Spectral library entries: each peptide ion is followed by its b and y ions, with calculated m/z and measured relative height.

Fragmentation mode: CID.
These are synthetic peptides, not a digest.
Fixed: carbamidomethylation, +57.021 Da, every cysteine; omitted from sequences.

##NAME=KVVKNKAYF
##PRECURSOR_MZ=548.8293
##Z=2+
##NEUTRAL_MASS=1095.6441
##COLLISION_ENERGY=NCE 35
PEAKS
1. [228.1707]=4 = b2
2. [327.2391]=4 = b3
3. [329.1496]=10 = y2
4. [349.2396]=2 = b6++
5. [384.7581]=2 = b7++
6. [385.7134]=3 = y6++
7. [400.1867]=3 = y3
8. [435.2476]=9 = y7++
9. [455.3340]=7 = b4
10. [466.2898]=100 = b8++
11. [484.7818]=21 = y8++
12. [528.2817]=9 = y4
13. [569.3770]=3 = b5
14. [642.3246]=10 = y5
15. [697.4719]=11 = b6
16. [768.5090]=13 = b7
17. [770.4196]=16 = y6
18. [869.4880]=28 = y7
19. [931.5724]=6 = b8
20. [968.5564]=17 = y8

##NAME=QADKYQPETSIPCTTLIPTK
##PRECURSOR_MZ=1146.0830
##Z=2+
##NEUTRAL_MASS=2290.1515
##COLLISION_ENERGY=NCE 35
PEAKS
1. [345.2133]=18 = y3
2. [458.2973]=7 = y4
3. [571.3813]=8 = y5
4. [572.3257]=5 = y10++
5. [574.7646]=2 = b10++
6. [606.2882]=3 = b5
7. [672.4291]=3 = y6
8. [734.3468]=16 = b6
9. [759.8483]=2 = b13++
10. [773.4767]=2 = y7
11. [779.4133]=1 = y14++
12. [831.3995]=2 = b7
13. [843.4426]=5 = y15++
14. [860.8960]=3 = b15++
15. [917.4380]=7 = b16++
16. [924.9742]=6 = y16++
17. [933.5074]=4 = y8
18. [960.4421]=11 = b8
19. [973.9800]=7 = b17++
20. [989.0217]=36 = y17++
21. [1022.5064]=3 = b18++
22. [1030.5602]=100 = y9
23. [1046.5352]=12 = y18++
24. [1061.4899]=4 = b9
25. [1073.0303]=9 = b19++
26. [1082.0537]=48 = y19++
27. [1148.5219]=1 = b10
28. [1230.6763]=13 = y11
29. [1261.6060]=28 = b11
30. [1331.7239]=18 = y12
31. [1460.7665]=3 = y13
32. [1518.6893]=1 = b13
33. [1557.8192]=100 = y14
34. [1619.7369]=3 = b14
35. [1685.8778]=8 = y15
36. [1720.7847]=2 = b15
37. [1833.8688]=4 = b16
38. [1848.9412]=8 = y16
39. [1946.9528]=26 = b17

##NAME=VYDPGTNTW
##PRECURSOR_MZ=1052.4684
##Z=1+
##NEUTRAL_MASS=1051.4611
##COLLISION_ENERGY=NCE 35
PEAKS
1. [633.2878]=8 = b6
2. [675.3097]=100 = y6
3. [747.3308]=18 = b7
4. [790.3366]=38 = y7
5. [848.3785]=36 = b8

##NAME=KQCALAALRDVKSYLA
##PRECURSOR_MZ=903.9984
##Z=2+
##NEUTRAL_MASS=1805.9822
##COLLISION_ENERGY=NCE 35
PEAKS
1. [366.2024]=1 = y3
2. [417.1915]=2 = b3
3. [428.7391]=16 = b8++
4. [488.2286]=1 = b4
5. [564.3032]=3 = b10++
6. [568.3271]=2 = y10++
7. [581.3293]=6 = y5
8. [601.3126]=3 = b5
9. [613.8373]=5 = b11++
10. [672.3497]=4 = b6
11. [677.8848]=18 = b12++
12. [680.3978]=6 = y6
13. [695.9062]=2 = y13++
14. [721.4008]=6 = b13++
15. [743.3868]=6 = b7
16. [775.9216]=4 = y14++
17. [795.4247]=12 = y7
18. [802.9325]=26 = b14++
19. [839.9509]=17 = y15++
20. [856.4709]=5 = b8
21. [859.4745]=100 = b15++
22. [951.5258]=3 = y8
23. [1012.5720]=4 = b9
24. [1064.6099]=4 = y9
25. [1127.5990]=12 = b10
26. [1135.6470]=6 = y10
27. [1206.6841]=10 = y11
28. [1226.6674]=6 = b11
29. [1319.7682]=2 = y12
30. [1354.7623]=6 = b12
31. [1390.8053]=3 = y13
32. [1550.8359]=3 = y14

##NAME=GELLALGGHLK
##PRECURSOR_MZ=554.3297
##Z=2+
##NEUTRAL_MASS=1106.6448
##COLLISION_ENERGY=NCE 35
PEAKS
1. [187.0713]=7 = b2
2. [260.1969]=6 = y2
3. [300.1554]=38 = b3
4. [312.6950]=1 = y6++
5. [348.2136]=1 = y7++
6. [397.2558]=3 = y3
7. [404.7556]=9 = y8++
8. [413.2395]=14 = b4
9. [454.2773]=17 = y4
10. [461.2976]=49 = y9++
11. [481.2769]=3 = b10++
12. [484.2766]=25 = b5
13. [511.2987]=90 = y5
14. [525.8190]=3 = y10++
15. [597.3607]=21 = b6
16. [624.3828]=63 = y6
17. [654.3821]=7 = b7
18. [695.4199]=100 = y7
19. [711.4036]=2 = b8
20. [808.5040]=43 = y8
21. [848.4625]=13 = b9
22. [921.5880]=13 = y9
23. [961.5466]=20 = b10

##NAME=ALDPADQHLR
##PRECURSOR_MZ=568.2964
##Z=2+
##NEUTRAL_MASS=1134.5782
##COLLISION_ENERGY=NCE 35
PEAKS
1. [175.1190]=2 = y1
2. [185.1284]=3 = b2
3. [288.2030]=3 = y2
4. [300.1554]=9 = b3
5. [370.1959]=2 = y6++
6. [397.2082]=2 = b4
7. [418.7223]=100 = y7++
8. [425.2619]=3 = y3
9. [468.2453]=1 = b5
10. [476.2358]=44 = y8++
11. [481.2405]=3 = b9++
12. [532.7778]=5 = y9++
13. [553.3205]=7 = y4
14. [583.2722]=2 = b6
15. [668.3475]=6 = y5
16. [711.3308]=2 = b7
17. [739.3846]=6 = y6
18. [836.4373]=30 = y7
19. [848.3897]=2 = b8
20. [951.4643]=7 = y8
21. [961.4738]=4 = b9

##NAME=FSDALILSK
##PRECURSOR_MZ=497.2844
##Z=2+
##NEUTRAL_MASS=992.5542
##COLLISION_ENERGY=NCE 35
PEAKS
1. [147.1128]=3 = y1
2. [234.1448]=14 = y2
3. [235.1077]=36 = b2
4. [287.2021]=1 = y5++
5. [347.2289]=27 = y3
6. [350.1347]=12 = b3
7. [380.2342]=2 = y7++
8. [421.1718]=11 = b4
9. [423.7502]=3 = y8++
10. [460.3130]=35 = y4
11. [534.2559]=16 = b5
12. [573.3970]=25 = y5
13. [644.4341]=20 = y6
14. [647.3399]=15 = b6
15. [759.4611]=100 = y7
16. [760.4240]=42 = b7
17. [846.4931]=31 = y8
18. [847.4560]=15 = b8

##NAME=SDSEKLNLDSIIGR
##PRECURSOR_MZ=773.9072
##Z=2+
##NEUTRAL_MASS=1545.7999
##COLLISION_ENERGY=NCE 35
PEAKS
1. [232.1404]=4 = y2
2. [290.0983]=3 = b3
3. [345.2245]=9 = y3
4. [419.1409]=7 = b4
5. [458.3085]=10 = y4
6. [545.3406]=68 = y5
7. [547.2358]=6 = b5
8. [564.8404]=30 = y10++
9. [629.3617]=7 = y11++
10. [658.3406]=2 = b12++
11. [660.3199]=64 = b6
12. [672.8777]=82 = y12++
13. [686.8514]=1 = b13++
14. [730.3912]=4 = y13++
15. [887.4469]=100 = b8
16. [1000.5786]=88 = y9
17. [1002.4738]=30 = b9
18. [1089.5059]=2 = b10
19. [1128.6736]=12 = y10
20. [1202.5900]=5 = b11
21. [1257.7162]=2 = y11
22. [1315.6740]=7 = b12
23. [1372.6954]=2 = b13

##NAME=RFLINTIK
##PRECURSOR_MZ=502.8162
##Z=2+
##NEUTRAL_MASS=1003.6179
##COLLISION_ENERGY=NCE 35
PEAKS
1. [147.1128]=9 = y1
2. [260.1969]=12 = y2
3. [265.6761]=1 = b4++
4. [322.6976]=2 = b5++
5. [351.2314]=2 = y6++
6. [361.2445]=5 = y3
7. [373.2214]=32 = b6++
8. [417.2609]=8 = b3
9. [475.2875]=7 = y4
10. [530.3449]=21 = b4
11. [588.3715]=4 = y5
12. [644.3879]=33 = b5
13. [701.4556]=9 = y6
14. [745.4355]=88 = b6
15. [848.5240]=10 = y7
16. [858.5196]=100 = b7

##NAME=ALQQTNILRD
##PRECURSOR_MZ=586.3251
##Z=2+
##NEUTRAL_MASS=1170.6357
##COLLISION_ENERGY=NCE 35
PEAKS
1. [185.1284]=5 = b2
2. [290.1459]=45 = y2
3. [313.1870]=14 = b3
4. [403.2299]=49 = y3
5. [441.2456]=10 = b4
6. [494.2645]=88 = y8++
7. [516.3140]=18 = y4
8. [519.8063]=100 = b9++
9. [542.2933]=16 = b5
10. [550.8066]=6 = y9++
11. [630.3569]=34 = y5
12. [656.3362]=7 = b6
13. [731.4046]=43 = y6
14. [769.4203]=25 = b7
15. [859.4632]=54 = y7
16. [882.5043]=33 = b8
17. [987.5218]=18 = y8